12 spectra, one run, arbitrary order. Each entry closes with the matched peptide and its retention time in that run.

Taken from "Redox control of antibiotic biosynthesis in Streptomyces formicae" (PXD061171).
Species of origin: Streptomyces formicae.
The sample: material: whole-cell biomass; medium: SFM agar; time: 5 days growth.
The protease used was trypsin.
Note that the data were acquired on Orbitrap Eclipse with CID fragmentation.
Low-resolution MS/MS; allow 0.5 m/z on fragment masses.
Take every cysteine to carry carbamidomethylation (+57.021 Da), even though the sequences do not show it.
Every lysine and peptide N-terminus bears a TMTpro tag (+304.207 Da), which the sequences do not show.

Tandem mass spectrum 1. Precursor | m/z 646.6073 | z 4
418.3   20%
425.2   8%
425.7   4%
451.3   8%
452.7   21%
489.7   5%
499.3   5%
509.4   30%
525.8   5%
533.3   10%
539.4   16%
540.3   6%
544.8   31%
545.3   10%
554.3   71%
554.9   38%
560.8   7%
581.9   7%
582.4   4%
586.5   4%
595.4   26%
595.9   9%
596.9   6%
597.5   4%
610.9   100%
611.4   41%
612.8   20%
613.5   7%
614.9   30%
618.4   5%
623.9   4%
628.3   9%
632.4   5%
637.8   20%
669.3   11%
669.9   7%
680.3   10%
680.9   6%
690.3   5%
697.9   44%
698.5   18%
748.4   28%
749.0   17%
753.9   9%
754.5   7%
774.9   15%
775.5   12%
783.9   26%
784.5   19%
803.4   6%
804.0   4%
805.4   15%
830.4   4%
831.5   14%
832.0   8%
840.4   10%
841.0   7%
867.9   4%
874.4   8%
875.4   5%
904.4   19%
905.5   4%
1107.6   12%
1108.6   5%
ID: VNGDDVLATGLFVEHFNK
How sure: 0.99
What each peak is:
mz,ion
451.3,y1
539.4,y6^2+
612.8,y7^2+
669.3,y8^2+
697.9,y9^2+
748.4,y10^2+
783.9,y11^2+
840.4,y12^2+
690.3,b4
805.4,b5
904.4,b6
509.4,b7^2+
544.8,b8^2+
595.4,b9^2+
623.9,b10^2+
680.3,b11^2+
753.9,b12^2+
774.9,y11-H2O^2+
614.9,b10-H2O^2+
831.5,y4-H2O or y12-H2O^2+
905.5,b6 13C
Elution time: 91.1 minutes

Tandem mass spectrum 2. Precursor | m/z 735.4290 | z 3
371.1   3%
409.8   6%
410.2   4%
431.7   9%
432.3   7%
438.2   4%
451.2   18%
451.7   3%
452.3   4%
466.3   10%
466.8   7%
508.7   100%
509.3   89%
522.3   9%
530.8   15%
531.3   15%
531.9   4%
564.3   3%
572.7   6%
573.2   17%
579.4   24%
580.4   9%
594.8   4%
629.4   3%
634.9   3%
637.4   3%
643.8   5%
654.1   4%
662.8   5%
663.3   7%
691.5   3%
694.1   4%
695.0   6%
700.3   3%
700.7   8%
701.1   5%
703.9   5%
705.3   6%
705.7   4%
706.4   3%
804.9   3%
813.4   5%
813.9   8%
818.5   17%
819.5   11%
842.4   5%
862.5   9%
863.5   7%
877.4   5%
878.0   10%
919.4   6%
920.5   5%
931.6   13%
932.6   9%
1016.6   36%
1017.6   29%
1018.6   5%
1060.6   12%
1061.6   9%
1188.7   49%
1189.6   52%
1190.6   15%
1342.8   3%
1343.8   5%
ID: TWLLLEQPGPWGAK
How sure: 0.99
What each peak is:
mz,ion
451.2,y1
522.3,y2
579.4,y3
862.5,y5
431.7,y5^2+
919.4,y6
1016.6,y7
508.7,y7^2+
573.2,y8^2+
637.4,y9^2+
705.3,b3
818.5,b4
931.6,b5
466.3,b5^2+
1060.6,b6
530.8,b6^2+
1188.7,b7
594.8,b7^2+
1342.8,b9
813.9,b11^2+
878.0,b13^2+
580.4,y3 13C
819.5,b4 13C
932.6,b5 13C
1017.6,y7 13C
1061.6,b6 13C
Elution time: 98.6 minutes

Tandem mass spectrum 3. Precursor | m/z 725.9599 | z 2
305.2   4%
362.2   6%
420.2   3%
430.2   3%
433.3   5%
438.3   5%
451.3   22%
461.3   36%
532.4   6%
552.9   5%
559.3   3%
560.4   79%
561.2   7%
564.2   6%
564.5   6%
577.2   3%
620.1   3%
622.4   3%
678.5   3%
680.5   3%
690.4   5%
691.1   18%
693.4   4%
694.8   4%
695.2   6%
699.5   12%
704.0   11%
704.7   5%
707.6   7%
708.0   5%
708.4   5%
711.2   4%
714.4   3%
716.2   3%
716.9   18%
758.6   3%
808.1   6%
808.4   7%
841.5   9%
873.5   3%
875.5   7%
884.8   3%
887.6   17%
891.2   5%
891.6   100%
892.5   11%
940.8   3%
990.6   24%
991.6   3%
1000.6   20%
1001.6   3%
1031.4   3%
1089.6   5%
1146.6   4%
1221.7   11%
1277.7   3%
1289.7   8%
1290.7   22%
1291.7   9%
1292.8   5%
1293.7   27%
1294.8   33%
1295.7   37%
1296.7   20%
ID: GVVPTEIK
How sure: 0.99
What each peak is:
mz,ion
451.3,y1
564.5,y2
693.4,y3
891.6,y5
990.6,y6
1089.6,y7
362.2,b1
461.3,b2
560.4,b3
887.6,b6
1000.6,b7
873.5,y5-H2O
532.4,a3
716.9,precursor-H2O^2+
561.2,b3 13C
892.5,y5 13C
991.6,y6 13C
1001.6,b7 13C
Elution time: 65.5 minutes

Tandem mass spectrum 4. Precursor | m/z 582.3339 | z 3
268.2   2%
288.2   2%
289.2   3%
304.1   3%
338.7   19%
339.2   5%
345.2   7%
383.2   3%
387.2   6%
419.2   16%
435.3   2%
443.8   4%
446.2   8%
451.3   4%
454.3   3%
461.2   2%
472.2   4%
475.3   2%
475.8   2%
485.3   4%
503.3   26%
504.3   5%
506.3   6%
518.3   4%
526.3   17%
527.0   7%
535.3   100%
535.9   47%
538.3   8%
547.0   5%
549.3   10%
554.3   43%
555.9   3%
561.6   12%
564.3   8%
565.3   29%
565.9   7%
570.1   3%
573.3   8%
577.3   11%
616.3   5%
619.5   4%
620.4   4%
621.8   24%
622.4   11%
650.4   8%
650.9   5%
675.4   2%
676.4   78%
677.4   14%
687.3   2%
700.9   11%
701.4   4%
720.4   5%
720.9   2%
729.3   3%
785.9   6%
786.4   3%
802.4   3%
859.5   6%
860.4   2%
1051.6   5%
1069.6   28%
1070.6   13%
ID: SNAVPLGDALGTGLR
How sure: 0.99
What each peak is:
mz,ion
288.2,y2
345.2,y3
446.2,y4
503.3,y5
616.3,y6
802.4,y8
859.5,y9
1069.6,y11
535.3,y11^2+
620.4,y13^2+
506.3,b2
577.3,b3
676.4,b4
338.7,b4^2+
565.3,b9^2+
621.8,b10^2+
650.4,b11^2+
700.9,b12^2+
485.3,y5-H2O
1051.6,y11-H2O
526.3,y11-H2O^2+
549.3,a3
504.3,y5 13C
860.4,y9 13C
1070.6,y11 13C
Elution time: 74.8 minutes

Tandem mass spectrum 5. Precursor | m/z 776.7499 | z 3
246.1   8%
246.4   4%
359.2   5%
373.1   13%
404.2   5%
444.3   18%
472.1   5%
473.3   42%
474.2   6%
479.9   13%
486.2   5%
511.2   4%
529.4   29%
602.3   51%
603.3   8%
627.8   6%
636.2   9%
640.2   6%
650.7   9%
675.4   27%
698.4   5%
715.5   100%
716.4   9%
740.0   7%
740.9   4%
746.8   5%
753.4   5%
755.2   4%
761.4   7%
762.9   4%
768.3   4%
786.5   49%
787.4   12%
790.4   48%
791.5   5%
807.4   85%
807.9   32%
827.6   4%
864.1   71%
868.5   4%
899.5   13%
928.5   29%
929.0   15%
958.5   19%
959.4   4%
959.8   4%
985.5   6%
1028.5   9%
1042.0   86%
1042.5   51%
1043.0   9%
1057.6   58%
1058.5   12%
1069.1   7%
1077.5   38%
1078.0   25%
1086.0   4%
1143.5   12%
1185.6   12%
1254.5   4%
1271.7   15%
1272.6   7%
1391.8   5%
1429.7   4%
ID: VDGVDPAVQDELALENLAR
How sure: 0.99
What each peak is:
mz,ion
246.1,y2
359.2,y3
473.3,y4
602.3,y5
715.5,y6
786.5,y7
899.5,y8
1028.5,y9
1143.5,y10
1271.7,y11
636.2,y11^2+
827.6,y15^2+
404.2,b1
675.4,b4
790.4,b5
444.3,b6^2+
958.5,b7
479.9,b7^2+
1057.6,b8
529.4,b8^2+
1185.6,b9
650.7,b10^2+
1429.7,b11
807.4,b13^2+
864.1,b14^2+
928.5,b15^2+
985.5,b16^2+
1042.0,b17^2+
1077.5,b18^2+
698.4,y6-NH3
762.9,b12-H2O^2+
474.2,y4 13C
603.3,y5 13C
716.4,y6 13C
787.4,y7 13C
791.5,b5 13C
959.4,b7 13C
1058.5,b8 13C
1272.6,y11 13C
Elution time: 87.7 minutes

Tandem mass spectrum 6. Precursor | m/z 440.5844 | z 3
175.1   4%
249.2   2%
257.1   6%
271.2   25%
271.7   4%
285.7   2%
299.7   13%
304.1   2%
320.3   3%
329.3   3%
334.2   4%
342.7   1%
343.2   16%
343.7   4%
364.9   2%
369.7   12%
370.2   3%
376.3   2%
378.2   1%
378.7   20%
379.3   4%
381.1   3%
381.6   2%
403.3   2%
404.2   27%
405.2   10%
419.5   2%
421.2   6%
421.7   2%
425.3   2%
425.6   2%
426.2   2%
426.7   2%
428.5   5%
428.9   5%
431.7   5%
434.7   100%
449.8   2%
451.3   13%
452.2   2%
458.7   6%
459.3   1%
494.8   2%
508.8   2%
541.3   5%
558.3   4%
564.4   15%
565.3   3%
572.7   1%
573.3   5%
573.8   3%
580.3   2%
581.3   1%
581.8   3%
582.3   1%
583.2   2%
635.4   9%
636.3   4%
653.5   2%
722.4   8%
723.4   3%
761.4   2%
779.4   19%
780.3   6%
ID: VHGSALFER
How sure: 0.99
What each peak is:
mz,ion
175.1,y1
451.3,y3
635.4,y5
722.4,y6
779.4,y7
458.7,y8^2+
404.2,b1
541.3,b2
271.2,b2^2+
299.7,b3^2+
343.2,b4^2+
378.7,b5^2+
508.8,b7^2+
573.3,b8^2+
761.4,y7-H2O
369.7,b5-H2O^2+
376.3,a1
564.4,y4 or b8-H2O^2+
434.7,precursor-H2O^3+
405.2,b1 13C
452.2,y3 13C
636.3,y5 13C
723.4,y6 13C
780.3,y7 13C
Elution time: 53.8 minutes

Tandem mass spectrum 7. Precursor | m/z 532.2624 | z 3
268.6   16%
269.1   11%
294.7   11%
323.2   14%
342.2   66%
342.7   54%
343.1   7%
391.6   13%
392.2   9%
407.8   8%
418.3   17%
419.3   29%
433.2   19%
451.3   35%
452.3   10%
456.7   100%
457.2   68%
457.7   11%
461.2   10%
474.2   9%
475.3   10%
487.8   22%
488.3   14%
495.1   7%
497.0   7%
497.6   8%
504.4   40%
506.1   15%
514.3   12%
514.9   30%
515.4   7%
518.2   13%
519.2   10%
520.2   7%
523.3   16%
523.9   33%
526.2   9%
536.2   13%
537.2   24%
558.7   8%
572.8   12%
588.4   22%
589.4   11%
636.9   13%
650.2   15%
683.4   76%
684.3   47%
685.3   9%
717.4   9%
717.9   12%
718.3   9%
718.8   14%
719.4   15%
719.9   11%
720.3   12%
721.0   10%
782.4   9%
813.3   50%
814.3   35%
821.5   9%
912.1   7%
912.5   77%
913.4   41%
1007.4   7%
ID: DDDYVFPTYR
How sure: 0.99
What each peak is:
mz,ion
536.2,y4
683.4,y5
342.2,y5^2+
782.4,y6
391.6,y6^2+
588.4,y9^2+
650.2,b3
813.3,b4
912.5,b5
456.7,b5^2+
913.4,b5 13C
Elution time: 67.6 minutes

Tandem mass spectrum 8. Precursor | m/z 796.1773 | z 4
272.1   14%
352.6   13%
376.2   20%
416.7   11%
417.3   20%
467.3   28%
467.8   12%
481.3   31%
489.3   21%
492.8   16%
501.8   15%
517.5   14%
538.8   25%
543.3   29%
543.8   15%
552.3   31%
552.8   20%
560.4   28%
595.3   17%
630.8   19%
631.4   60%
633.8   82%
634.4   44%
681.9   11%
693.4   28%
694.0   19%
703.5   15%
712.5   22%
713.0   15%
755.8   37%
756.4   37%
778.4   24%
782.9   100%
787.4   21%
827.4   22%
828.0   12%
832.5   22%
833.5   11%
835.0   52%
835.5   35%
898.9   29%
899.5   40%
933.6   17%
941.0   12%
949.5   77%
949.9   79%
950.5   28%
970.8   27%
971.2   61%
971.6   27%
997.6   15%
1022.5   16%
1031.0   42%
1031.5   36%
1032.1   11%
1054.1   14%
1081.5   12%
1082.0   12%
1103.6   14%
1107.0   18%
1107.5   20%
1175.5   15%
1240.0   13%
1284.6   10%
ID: IVSVETSTYTQSASYALDGAEKPR
How sure: 0.99
What each peak is:
mz,ion
272.1,y2
481.3,y6^2+
538.8,y7^2+
595.3,y8^2+
630.8,y9^2+
712.5,y10^2+
755.8,y11^2+
835.0,y13^2+
898.9,y14^2+
949.9,y15^2+
633.8,y15^3+
1031.0,y16^2+
1081.5,y17^2+
517.5,b2
703.5,b4
832.5,b5
933.6,b6
1284.6,b9
1103.6,b8-H2O
489.3,a2
827.4,b13-H2O^2+ or y20^3+
1175.5,y19^2+ or b20^2+
1240.0,y20^2+ or b21^2+
Elution time: 76.8 minutes

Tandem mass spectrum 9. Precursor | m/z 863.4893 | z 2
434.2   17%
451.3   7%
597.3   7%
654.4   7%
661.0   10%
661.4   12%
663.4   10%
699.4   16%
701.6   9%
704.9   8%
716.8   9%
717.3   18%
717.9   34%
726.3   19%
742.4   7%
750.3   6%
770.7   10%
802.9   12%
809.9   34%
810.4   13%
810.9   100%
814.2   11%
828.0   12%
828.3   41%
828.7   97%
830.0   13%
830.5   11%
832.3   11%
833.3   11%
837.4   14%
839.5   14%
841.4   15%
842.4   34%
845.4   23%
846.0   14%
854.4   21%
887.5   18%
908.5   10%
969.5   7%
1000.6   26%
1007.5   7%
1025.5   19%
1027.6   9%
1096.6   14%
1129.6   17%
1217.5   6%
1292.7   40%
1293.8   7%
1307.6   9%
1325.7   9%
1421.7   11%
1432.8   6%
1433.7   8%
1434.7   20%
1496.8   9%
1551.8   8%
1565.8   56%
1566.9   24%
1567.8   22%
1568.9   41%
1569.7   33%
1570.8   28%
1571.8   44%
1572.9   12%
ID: EYELSVAQTILR
How sure: 0.99
What each peak is:
mz,ion
887.5,y8
1000.6,y9
1129.6,y10
1292.7,y11
434.2,b1
597.3,b2
726.3,b3
839.5,b4
1025.5,b6
1096.6,b7
1325.7,b9
1551.8,b11
908.5,b5-H2O
1007.5,b6-H2O
1307.6,b9-H2O
1421.7,b10-NH3
854.4,precursor-H2O^2+
1293.8,y11 13C
Elution time: 85.5 minutes

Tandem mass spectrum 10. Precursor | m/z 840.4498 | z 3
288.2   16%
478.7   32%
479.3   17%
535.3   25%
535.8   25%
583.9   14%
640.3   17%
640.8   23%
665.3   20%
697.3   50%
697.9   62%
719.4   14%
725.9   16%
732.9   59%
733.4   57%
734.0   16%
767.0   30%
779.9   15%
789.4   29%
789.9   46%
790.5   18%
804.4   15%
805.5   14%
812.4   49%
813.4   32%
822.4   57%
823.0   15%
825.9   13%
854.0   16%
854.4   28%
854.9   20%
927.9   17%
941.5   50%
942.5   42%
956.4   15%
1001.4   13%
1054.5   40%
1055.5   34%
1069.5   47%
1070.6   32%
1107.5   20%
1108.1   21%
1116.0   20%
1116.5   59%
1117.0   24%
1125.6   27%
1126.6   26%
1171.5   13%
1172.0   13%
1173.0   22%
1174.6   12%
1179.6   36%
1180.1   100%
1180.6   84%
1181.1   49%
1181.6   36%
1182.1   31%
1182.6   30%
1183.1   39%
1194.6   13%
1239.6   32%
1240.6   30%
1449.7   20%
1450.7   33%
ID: HRDGGELPLDALEFFTELR
How sure: 0.90
What each peak is:
mz,ion
288.2,y2
665.3,y5
812.4,y6
941.5,y7
1054.5,y8
1125.6,y9
1450.7,y12
725.9,y12^2+
956.4,b6
478.7,b6^2+
1069.5,b7
535.3,b7^2+
583.9,b8^2+
640.8,b9^2+
697.9,b10^2+
733.4,b11^2+
789.9,b12^2+
854.4,b13^2+
927.9,b14^2+
1001.4,b15^2+
1116.5,b17^2+
1173.0,b18^2+
1107.5,b17-H2O^2+ or y9-H2O
813.4,y6 13C
1070.6,b7 13C
Elution time: 100.7 minutes

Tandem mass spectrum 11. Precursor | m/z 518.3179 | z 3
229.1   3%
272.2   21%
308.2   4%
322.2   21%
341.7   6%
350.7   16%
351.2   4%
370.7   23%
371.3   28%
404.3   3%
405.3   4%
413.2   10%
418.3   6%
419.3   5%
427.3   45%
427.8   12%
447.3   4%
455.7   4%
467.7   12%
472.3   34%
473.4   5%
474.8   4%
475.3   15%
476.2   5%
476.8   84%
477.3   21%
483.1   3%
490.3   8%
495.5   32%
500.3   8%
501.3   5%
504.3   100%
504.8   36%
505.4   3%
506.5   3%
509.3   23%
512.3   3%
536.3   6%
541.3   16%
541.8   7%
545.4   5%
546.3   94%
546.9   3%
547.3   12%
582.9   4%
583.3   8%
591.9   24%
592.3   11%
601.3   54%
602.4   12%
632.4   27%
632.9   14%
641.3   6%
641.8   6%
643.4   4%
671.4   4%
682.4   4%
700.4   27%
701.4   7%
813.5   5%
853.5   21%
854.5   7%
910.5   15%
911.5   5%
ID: LGAPPLVETVPR
How sure: 0.99
What each peak is:
mz,ion
272.2,y2
371.3,y3
472.3,y4
601.3,y5
700.4,y6
350.7,y6^2+
813.5,y7
910.5,y8
455.7,y8^2+
504.3,y9^2+
418.3,b1
475.3,b2
546.3,b3
643.4,b4
322.2,b4^2+
370.7,b5^2+
853.5,b6
427.3,b6^2+
476.8,b7^2+
541.3,b8^2+
591.9,b9^2+
682.4,y6-H2O
582.9,b9-H2O^2+
632.4,b10-H2O^2+
473.4,y4 13C
476.2,b2 13C
602.4,y5 13C
701.4,y6 13C
854.5,b6 13C
911.5,y8 13C
Elution time: 76.0 minutes

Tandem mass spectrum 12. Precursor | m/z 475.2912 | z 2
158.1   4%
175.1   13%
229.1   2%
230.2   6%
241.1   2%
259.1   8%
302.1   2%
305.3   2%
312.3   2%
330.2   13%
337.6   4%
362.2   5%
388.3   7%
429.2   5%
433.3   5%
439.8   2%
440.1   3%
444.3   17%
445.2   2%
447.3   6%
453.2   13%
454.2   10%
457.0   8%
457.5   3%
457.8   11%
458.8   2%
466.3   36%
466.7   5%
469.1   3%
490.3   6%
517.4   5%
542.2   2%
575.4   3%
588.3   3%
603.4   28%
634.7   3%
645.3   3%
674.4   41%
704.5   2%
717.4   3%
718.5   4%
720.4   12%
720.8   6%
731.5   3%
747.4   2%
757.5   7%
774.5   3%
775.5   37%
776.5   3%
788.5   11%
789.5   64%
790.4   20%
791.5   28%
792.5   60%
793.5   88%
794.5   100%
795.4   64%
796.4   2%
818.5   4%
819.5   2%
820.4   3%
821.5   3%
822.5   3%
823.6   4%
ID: GAGIATR
How sure: 0.99
What each peak is:
mz,ion
175.1,y1
588.3,y6
362.2,b1
433.3,b2
490.3,b3
603.4,b4
674.4,b5
775.5,b6
158.1,y1-NH3
330.2,y3-NH3
757.5,b6-H2O
575.4,a4
259.1,y5^2+ or y2-NH3
466.3,precursor-H2O^2+
776.5,b6 13C
Elution time: 37.3 minutes